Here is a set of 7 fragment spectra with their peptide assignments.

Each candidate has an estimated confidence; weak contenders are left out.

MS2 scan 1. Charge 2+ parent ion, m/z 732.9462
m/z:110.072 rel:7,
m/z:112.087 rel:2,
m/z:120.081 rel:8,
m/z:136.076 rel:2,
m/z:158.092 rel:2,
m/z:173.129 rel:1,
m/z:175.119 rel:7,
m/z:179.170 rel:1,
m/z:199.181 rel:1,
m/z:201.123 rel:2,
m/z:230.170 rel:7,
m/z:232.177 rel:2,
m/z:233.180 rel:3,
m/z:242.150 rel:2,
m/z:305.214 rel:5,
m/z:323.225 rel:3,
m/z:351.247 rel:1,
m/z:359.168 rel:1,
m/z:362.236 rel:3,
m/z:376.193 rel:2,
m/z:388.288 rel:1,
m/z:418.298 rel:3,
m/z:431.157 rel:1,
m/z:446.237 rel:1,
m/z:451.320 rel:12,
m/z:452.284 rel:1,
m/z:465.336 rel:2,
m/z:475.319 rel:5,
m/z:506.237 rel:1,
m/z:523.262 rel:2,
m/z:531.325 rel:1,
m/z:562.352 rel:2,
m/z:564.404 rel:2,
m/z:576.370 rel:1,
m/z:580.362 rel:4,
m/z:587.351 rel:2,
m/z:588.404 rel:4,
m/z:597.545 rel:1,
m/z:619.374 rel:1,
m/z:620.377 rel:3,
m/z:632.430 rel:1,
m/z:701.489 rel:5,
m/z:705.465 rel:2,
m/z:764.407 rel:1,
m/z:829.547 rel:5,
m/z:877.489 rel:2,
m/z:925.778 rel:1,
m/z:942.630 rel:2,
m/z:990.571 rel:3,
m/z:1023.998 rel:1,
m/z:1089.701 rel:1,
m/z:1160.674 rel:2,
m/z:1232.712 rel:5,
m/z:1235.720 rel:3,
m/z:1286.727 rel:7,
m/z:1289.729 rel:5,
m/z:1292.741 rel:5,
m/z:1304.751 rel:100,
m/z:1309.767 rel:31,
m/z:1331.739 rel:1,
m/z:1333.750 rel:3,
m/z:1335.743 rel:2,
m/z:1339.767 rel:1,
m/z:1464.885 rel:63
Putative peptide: [+304.2071]-GILLQLFGGSR (prob. 99%)
Molecular formula: C61[13C]7H114N16[15N]2O17 | Precursor mass error: -0.4 ppm | Cleavages seen: 8 of 10 | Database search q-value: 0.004 | Observed mass: 1463.878 Da
Annotation:
ion	m/z
precursor	1464.885
Imm-F	120.081
y1	175.119
b5	829.547
tag ion	305.214
b2	475.319
b4	701.489
b3	588.404
y9	990.571
b1	362.236
y5	523.262
b6	942.630
y8	877.489
y1-NH3	158.092
y4	376.193
Imm-R-NH3	112.087
y4-NH3	359.168
y7	764.407
b7	1089.701
y5-NH3	506.237

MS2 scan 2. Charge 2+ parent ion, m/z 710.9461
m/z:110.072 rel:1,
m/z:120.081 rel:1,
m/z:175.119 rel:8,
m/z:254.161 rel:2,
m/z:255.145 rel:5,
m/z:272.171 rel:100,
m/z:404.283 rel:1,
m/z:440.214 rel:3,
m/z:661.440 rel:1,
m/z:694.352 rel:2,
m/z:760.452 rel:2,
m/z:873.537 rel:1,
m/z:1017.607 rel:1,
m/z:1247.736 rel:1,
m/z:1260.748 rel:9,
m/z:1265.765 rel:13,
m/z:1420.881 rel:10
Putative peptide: [+304.2071]-VINELIIFR (prob. 90%)
Molecular formula: C61[13C]7H114N14[15N]2O16 | Precursor mass error: +0.2 ppm | Cleavages seen: 4 of 8 | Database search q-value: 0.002 | Observed mass: 1419.878 Da
Annotation:
ion	m/z
precursor	1420.881
y1	175.119
b4	760.452
y8	1017.607
y5	661.440
b1	404.283
b5	873.537
Imm-F	120.081

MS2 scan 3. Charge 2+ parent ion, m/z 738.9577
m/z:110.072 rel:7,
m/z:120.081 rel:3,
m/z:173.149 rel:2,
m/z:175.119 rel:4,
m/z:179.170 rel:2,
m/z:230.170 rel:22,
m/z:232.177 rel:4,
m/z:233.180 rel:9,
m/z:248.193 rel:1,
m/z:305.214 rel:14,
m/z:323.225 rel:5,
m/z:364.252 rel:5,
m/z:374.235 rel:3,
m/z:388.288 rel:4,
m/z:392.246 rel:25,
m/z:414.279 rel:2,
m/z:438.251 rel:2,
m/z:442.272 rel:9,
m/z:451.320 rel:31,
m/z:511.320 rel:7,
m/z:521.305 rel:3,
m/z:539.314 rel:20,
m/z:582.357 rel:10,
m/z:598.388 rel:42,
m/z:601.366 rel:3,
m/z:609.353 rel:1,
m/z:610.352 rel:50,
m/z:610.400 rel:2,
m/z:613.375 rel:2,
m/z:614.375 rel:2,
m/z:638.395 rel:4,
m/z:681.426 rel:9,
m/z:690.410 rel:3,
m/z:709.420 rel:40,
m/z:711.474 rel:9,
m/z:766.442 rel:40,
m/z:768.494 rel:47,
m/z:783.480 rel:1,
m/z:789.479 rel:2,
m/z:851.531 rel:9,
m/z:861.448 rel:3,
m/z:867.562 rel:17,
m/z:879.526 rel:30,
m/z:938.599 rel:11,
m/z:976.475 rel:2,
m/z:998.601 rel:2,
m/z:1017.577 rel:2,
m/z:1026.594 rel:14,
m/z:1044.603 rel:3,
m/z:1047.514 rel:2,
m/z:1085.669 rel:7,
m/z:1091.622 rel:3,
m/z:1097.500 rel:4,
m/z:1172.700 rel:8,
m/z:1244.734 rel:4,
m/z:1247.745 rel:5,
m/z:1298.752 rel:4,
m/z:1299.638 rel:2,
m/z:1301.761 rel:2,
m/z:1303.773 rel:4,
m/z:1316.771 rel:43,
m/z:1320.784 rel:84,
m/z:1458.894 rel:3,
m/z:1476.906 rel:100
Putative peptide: [+304.2071]-SFAVGIFK[+304.2071] (prob. 99%)
Molecular formula: C59[13C]14H115N11[15N]4O16 | Precursor mass error: +0.8 ppm | Cleavages seen: 7 of 7 | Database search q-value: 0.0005 | Observed mass: 1475.901 Da
Annotation:
ion	m/z
precursor	1476.906
b3	610.352
y4	768.494
y2	598.388
b4	709.420
b5	766.442
y1	451.320
b6	879.526
b1	392.246
b2	539.314
y5	867.562
tag ion	305.214
b7	1026.594
y6	938.599
a3	582.357
a4	681.426
a6	851.531
y3	711.474
y7	1085.669
a2	511.320
a1	364.252
b2-H2O	521.305
Imm-F	120.081
a7	998.601

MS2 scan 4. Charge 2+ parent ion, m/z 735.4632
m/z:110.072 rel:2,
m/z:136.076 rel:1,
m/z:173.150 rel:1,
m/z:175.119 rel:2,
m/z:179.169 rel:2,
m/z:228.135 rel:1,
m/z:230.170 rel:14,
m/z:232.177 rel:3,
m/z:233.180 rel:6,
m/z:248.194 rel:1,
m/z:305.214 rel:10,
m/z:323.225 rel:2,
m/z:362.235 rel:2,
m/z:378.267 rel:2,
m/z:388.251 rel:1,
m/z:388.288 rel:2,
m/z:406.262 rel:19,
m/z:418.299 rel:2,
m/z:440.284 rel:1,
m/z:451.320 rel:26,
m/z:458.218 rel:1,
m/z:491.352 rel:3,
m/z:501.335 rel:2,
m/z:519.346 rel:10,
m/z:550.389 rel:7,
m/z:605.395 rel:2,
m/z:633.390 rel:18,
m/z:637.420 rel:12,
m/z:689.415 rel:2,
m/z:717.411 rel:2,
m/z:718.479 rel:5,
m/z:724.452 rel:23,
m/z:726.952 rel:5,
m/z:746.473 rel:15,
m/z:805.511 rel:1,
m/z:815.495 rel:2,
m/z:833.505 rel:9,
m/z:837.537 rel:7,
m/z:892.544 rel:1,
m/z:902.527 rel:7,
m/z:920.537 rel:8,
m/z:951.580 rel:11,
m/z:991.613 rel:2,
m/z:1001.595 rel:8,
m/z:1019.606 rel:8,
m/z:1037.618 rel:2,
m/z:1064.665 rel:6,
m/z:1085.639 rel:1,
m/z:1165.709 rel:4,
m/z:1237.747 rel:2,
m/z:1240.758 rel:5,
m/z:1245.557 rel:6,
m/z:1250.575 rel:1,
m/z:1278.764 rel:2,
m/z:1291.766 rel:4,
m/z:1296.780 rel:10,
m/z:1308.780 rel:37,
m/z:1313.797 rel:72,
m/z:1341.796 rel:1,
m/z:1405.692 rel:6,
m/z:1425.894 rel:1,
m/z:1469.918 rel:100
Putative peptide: [+304.2071]-TINLSSVK[+304.2071] (prob. 99%)
Molecular formula: C53[13C]14H118N12[15N]4O19 | Precursor mass error: +0.6 ppm | Cleavages seen: 7 of 7 | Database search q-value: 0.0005 | Observed mass: 1468.912 Da
Annotation:
ion	m/z
precursor	1469.918
y1	451.320
y4	724.452
b1	406.262
b3	633.390
b4	746.473
y3	637.420
y6	951.580
b2	519.346
tag ion	305.214
b5	833.505
b6	920.537
b7-H2O	1001.595
b7	1019.606
b6-H2O	902.527
y2	550.389
y5	837.537
y7	1064.665
a4	718.479
precursor-NH3²⁺	726.952
a2	491.352
a1	378.267
b2-H2O	501.335
a7	991.613
a3	605.395
b5-H2O	815.495
a6	892.544
a5	805.511

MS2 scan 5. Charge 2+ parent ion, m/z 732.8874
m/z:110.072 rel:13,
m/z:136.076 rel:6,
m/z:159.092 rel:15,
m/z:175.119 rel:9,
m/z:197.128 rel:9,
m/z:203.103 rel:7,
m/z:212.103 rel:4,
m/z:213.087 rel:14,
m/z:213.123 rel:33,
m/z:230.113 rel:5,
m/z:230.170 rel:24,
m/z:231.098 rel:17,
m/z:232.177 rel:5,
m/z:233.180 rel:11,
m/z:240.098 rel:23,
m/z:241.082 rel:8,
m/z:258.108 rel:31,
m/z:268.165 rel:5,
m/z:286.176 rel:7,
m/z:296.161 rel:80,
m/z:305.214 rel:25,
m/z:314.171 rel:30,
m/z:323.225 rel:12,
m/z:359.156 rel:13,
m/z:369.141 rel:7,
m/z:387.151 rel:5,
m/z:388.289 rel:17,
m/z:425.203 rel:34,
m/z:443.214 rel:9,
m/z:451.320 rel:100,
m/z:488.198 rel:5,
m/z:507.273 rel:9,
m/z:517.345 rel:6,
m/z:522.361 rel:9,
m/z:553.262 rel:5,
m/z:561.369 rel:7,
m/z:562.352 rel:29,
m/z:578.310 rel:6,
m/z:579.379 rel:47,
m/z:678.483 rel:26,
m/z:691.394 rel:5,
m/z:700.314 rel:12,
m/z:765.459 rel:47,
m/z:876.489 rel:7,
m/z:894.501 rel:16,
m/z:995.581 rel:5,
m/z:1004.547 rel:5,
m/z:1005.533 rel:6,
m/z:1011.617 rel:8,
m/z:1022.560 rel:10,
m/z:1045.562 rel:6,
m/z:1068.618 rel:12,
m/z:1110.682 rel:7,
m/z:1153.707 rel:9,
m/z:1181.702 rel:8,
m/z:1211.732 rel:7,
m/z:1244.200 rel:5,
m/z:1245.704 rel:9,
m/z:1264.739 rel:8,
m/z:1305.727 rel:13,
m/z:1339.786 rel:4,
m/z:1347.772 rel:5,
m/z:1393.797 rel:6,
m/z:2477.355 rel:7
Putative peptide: [+42.0106]-GLTEQEWQK[+304.2071] (prob. 99%)
Molecular formula: C59[13C]7H102N14[15N]2O21 | Precursor mass error: +1.5 ppm | Cleavages seen: 7 of 8 | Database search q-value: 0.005 | Observed mass: 1463.760 Da
Annotation:
ion	m/z
y1	451.320
b3-H2O	296.161
y2	579.379
y3	765.459
b4-H2O	425.203
b2	213.123
internal-EQ	258.108
b3	314.171
y2-NH3	562.352
tag ion	305.214
internal-EQ-H2O	240.098
internal-TE	231.098
y4	894.501
Imm-W	159.092
internal-TE-H2O	213.087
internal-TEQ	359.156
b6	700.314
y5	1022.560
b4	443.214
y2-H2O	561.369
internal-TE-CO	203.103
internal-EQE-H2O	369.141
a3	286.176
y4-H2O	876.489
y5-NH3	1005.533
internal-EQE	387.151
y5-H2O	1004.547
internal-TEQE	488.198
internal-EQ-CO	230.113
b5-H2O	553.262

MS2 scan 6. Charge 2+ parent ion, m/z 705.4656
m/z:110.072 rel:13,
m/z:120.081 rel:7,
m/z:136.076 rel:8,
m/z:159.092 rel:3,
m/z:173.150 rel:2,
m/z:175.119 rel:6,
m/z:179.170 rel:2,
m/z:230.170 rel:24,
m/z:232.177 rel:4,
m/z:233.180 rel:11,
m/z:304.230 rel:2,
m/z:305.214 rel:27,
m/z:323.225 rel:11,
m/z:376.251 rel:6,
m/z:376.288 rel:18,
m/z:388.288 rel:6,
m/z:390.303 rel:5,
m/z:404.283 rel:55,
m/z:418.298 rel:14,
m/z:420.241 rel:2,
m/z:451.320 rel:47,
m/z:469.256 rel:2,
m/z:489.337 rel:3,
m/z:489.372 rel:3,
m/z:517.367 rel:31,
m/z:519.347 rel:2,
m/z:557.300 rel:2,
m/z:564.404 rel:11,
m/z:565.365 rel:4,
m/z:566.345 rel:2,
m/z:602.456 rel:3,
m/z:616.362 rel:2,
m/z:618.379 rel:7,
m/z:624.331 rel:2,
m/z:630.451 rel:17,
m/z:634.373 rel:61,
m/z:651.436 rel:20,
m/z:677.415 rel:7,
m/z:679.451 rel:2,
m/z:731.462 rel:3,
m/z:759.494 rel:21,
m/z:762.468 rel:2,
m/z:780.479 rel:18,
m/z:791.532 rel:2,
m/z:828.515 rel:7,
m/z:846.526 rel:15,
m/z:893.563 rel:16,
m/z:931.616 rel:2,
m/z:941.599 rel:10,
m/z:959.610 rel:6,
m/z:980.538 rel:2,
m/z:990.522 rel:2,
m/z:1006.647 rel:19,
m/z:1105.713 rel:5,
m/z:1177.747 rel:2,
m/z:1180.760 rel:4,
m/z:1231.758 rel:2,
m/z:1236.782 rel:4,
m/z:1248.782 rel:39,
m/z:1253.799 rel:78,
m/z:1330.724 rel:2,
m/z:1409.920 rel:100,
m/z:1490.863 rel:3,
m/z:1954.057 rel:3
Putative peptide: [+304.2071]-VIIESIK[+304.2071] (prob. 99%)
Molecular formula: C53[13C]14H118N10[15N]4O17 | Precursor mass error: +1.1 ppm | Cleavages seen: 6 of 6 | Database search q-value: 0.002 | Observed mass: 1408.917 Da
Annotation:
ion	m/z
precursor	1409.920
b1	404.283
y1	451.320
b2	517.367
tag ion	305.214
b4	759.494
y3	651.436
y6	1006.647
a1	376.288
y4	780.479
b3	630.451
y5	893.563
b5	846.526
y2	564.404
b6-H2O	941.599
b5-H2O	828.515
b6	959.610
a2	489.372
a3	602.456
a6	931.616
y4-H2O	762.468

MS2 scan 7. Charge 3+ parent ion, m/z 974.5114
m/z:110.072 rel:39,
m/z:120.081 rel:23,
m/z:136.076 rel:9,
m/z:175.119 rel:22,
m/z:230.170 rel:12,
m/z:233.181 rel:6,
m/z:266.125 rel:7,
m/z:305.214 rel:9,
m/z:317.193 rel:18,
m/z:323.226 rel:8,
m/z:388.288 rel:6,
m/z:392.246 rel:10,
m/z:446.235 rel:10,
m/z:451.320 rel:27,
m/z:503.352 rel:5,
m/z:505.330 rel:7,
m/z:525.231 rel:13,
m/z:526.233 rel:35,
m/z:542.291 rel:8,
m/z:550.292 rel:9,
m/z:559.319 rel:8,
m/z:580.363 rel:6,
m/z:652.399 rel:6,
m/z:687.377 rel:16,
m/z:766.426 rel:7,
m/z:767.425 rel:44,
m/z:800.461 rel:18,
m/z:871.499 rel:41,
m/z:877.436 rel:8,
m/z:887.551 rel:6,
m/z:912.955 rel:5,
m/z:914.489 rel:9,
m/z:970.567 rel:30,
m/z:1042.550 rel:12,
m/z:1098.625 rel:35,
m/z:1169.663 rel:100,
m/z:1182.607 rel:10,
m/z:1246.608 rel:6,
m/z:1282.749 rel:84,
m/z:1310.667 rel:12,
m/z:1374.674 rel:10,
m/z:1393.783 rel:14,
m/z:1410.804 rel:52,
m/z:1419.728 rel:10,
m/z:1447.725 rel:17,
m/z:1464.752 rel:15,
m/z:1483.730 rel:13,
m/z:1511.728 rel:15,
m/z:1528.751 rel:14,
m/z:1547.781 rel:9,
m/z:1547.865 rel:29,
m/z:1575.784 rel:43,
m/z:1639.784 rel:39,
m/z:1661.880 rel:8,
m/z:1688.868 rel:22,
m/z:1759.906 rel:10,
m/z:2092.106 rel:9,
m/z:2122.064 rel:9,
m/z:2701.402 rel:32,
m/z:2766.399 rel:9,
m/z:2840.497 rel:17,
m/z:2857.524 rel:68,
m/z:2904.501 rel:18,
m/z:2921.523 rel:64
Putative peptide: [+304.2071]-SIFDFQGM[+15.9949]QHQIAQVAIQIEAAR (prob. 99%)
Molecular formula: C123[13C]7H206N34[15N]2O38S | Precursor mass error: -2.3 ppm | Cleavages seen: 20 of 22 | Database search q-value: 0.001 | Observed mass: 2920.512 Da
Annotation:
ion	m/z
y11	1169.663
y12	1282.749
precursor	2921.523
y13	1410.804
b4	767.425
b11-CH4SO	1575.784
y8	871.499
Imm-H	110.072
b11	1639.784
y10	1098.625
y9	970.567
y14	1547.865
Imm-F	120.081
b12-CH4SO	1688.868
y1	175.119
y3	317.193
y7	800.461
b10-CH4SO	1447.725
y6	687.377
b10	1511.728
y13-NH3	1393.783
a10	1483.730
b9-CH4SO	1310.667
b6	1042.550
b13-CH4SO	1759.906
b8-CH4SO	1182.607
y4	446.235
b9	1374.674
b1	392.246
b5	914.489
b16	2122.064
tag ion	305.214
y5-NH3	542.291
y5	559.319
b2	505.330
internal-QH	266.125
b3	652.399
b8	1246.608

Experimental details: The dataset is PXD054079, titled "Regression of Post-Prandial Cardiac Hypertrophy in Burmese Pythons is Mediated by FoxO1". Taxon: Python bivittatus. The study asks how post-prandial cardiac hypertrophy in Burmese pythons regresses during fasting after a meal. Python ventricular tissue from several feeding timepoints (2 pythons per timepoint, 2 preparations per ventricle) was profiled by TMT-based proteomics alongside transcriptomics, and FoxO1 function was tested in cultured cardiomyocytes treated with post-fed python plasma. Proteins were proteolysed with trypsin. For these measurements the instrument was Q Exactive HF-X. Peaks come from MaxQuant's processed lists, in which most multiply charged fragments are given as 1+.